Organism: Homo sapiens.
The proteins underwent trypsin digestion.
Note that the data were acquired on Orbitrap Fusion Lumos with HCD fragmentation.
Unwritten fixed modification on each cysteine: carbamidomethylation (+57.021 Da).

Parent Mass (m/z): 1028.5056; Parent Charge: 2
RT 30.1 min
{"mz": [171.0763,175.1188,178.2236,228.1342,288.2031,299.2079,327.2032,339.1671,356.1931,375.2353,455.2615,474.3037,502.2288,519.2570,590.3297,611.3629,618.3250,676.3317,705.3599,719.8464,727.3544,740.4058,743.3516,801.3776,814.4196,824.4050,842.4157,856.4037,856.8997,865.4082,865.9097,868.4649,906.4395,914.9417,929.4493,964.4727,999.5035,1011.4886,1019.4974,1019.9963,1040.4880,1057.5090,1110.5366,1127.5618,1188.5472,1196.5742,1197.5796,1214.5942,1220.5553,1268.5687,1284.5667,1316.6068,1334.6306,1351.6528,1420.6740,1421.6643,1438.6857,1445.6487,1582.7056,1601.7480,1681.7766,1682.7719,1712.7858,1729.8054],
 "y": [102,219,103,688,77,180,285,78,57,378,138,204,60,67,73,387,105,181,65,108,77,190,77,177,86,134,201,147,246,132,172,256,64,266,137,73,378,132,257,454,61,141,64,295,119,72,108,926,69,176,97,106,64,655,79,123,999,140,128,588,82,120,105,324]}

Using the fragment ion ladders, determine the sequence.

Precursor record: m/z 1028.5056 | charge 2+ | neutral mass 2054.997 Da.

y ladder from the C-terminus, baseline water + proton = 19.018:
y1 175.1188: +156.1010 = R
y2 288.2031: +113.0843 = L/I
y3 375.2353: +87.0322 = S
y4 474.3037: +99.0684 = V
y5 611.3629: +137.0592 = H
y6 740.4058: +129.0429 = E
y7 868.4649: +128.0591 = Q
y8 999.5035: +131.0386 = M
y9 1127.5618: +128.0583 = Q
y10 1214.5942: +87.0324 = S
y11 1351.6528: +137.0586 = H
y12 1438.6857: +87.0329 = S
y13 1601.7480: +163.0623 = Y
y14 1729.8054: +128.0574 = Q
Last y -> MH+ (whole peptide): 326.20 = unidentified residues

Reading the b ions from the N-terminus, with a proton (1.007) as the start:
b? 228.1342: +227.1269 = possibly A + R, or L/I + N, or Q + V
b? 327.2032: +99.0690 = V
b? 455.2615: +128.0583 = Q
b? 618.3250: +163.0635 = Y
b? 705.3599: +87.0349 = S
b? 842.4157: +137.0558 = H
b? 929.4493: +87.0336 = S
b? 1057.5090: +128.0597 = Q
b? 1188.5472: +131.0382 = M
b? 1316.6068: +128.0596 = Q
b? 1445.6487: +129.0419 = E
b? 1582.7056: +137.0569 = H
b? 1681.7766: +99.0710 = V
The gap from the last b ion to the whole peptide (MH+, less water) is 356.22, which corresponds to unidentified residues

Sequence with mass gaps: [227.1269 Da]VQYSHSQMQEHVSLR. Leu and Ile weigh the same, so both are written L.

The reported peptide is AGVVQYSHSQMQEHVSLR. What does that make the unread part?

227.1269 Da is AGV, whose residues add up to 227.127.
Peptide mass: 2054.996 Da (calculated).

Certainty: secure
Identified fragments: y12+ (1438.6857); y10+ (1214.5942); b3+ (228.1342); y11+ (1351.6528); y13+ (1601.7480); prec-NH3++ (1019.9963); y5+ (611.3629); y3+ (375.2353); y8+ (999.5035); y14+ (1729.8054); y9+ (1127.5618); b4+ (327.2032); y15++ (914.9417); prec-H2O++ (1019.4974); y7+ (868.4649); y14-NH3++ (856.8997); y1+ (175.1188); y4+ (474.3037); b8+ (842.4157); y6+ (740.4058); y11++ (676.3317); a4+ (299.2079); y13++ (801.3776); y14++ 13C (865.9097); y14-H2O++ (856.4037); b10+ (1057.5090); b13+ (1445.6487); b5+ (455.2615); b9+ (929.4493); b8-H2O+ (824.4050); y14++ (865.4082); b14+ (1582.7056); y12-NH3+ (1421.6643); b15+ 13C (1682.7719); b11+ (1188.5472); y12++ (719.8464); y10-NH3+ (1197.5796); b12+ (1316.6068); b6+ (618.3250); y14-NH3+ (1712.7858); a8+ (814.4196); b15+ (1681.7766); y12-H2O+ (1420.6740); y2+ (288.2031); a6+ (590.3297); y16++ (964.4727); y10-H2O+ (1196.5742); b7+ (705.3599); y9-NH3+ (1110.5366); y11-NH3+ (1334.6306); b10-NH3+ (1040.4880)